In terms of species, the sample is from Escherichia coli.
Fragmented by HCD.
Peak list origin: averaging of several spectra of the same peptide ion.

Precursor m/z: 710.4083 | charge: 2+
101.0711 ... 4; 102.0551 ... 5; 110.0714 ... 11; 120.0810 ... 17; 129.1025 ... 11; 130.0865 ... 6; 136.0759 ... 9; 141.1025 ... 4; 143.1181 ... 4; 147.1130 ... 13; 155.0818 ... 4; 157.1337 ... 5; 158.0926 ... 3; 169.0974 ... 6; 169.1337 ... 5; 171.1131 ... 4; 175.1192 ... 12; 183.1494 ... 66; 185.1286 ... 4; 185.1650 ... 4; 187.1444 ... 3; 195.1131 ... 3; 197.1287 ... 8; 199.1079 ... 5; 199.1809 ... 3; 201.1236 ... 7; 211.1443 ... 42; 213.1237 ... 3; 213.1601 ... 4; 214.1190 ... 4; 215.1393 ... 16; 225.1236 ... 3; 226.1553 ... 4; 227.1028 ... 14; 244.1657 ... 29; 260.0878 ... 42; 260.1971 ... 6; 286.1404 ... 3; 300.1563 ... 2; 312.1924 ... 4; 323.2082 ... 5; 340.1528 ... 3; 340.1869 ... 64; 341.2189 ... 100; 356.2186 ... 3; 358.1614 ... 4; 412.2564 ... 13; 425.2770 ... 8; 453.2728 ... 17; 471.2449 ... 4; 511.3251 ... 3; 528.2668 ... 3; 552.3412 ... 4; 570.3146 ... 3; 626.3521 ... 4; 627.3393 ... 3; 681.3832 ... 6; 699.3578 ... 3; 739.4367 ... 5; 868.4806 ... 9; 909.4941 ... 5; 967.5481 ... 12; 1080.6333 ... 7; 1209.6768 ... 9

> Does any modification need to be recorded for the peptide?
Nope.

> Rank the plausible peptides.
{"PLEIVEIDVAPPK": "99%"}

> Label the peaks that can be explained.
* 147.1130 = y(1) +K
* 244.1657 = y(2) +P
* 341.2189 = y(3) +P
* 412.2564 = y(4) +A
* 511.3251 = y(5) +V
* 626.3521 = y(6) +D
* 739.4367 = y(7) +I
* 868.4806 = y(8) +E
* 967.5481 = y(9) +V
* 1080.6333 = y(10) +I
* 1209.6768 = y(11) +E
* 211.1443 = b(2) +PL
* 340.1869 = b(3) +E
* 453.2728 = b(4) +I
* 552.3412 = b(5) +V
* 681.3832 = b(6) +E
* 909.4941 = b(8) +ID
* 129.1025 = y(1)-H2O
* 130.0865 = y(1)-NH3
* 226.1553 = y(2)-H2O
* 323.2082 = y(3)-H2O
* 183.1494 = a(2)
* 312.1924 = a(3)
* 425.2770 = a(4)
* 141.1025 = internal AP-CO
* 143.1181 = internal VA-CO
* 169.0974 = internal AP
* 171.1131 = internal VA
* 185.1650 = internal IV-CO
* 195.1131 = internal PP
* 213.1601 = internal IV
* 286.1404 = internal DVA
* 340.1528 = internal EID-H2O
* 356.2186 = internal LEI
* 358.1614 = internal EID
* 471.2449 = internal EIVE
* 102.0551 = E immonium

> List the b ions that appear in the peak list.
b2, b3, b4, b5, b6 and b8.

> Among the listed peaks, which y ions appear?
y1, y2, y3, y4, y5, y6, y7, y8, y9, y10 and y11.

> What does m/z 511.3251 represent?
mz=511.3251; ion=y(5); description=the last 5 residues (VAPPK), charge 1+